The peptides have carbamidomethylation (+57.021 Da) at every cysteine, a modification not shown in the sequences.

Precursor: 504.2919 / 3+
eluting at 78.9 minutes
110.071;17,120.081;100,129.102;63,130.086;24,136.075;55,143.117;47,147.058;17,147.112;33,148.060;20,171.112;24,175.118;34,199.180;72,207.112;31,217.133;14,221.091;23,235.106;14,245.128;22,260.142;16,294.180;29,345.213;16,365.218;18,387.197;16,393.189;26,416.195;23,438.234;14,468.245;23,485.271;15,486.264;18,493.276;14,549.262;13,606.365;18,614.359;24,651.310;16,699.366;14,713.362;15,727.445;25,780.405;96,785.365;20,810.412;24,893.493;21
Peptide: GLAQATEIIKVPDR - probable
Mods: none
Mass error: +1.6 ppm
Cleavages seen: 6 of 13
Protein match: Probable D-lactate dehydrogenase, mitochondrial (MEDL_40170, A0A8S3T945)
Residues: 26-39
Measured neutral mass: 1509.854 Da
Stretches of unproven order: G1-L2, A3-I8, P12-D13
Matched peaks: 143.117 -> a(2), 171.112 -> b(2), 175.118 -> y(1), 387.197 -> y(3), 486.264 -> y(4), 614.359 -> y(5), 727.445 -> y(6)

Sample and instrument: Organism: Mytilus edulis. Protease for the digest: trypsin. What were the spectra measured on? Q Exactive.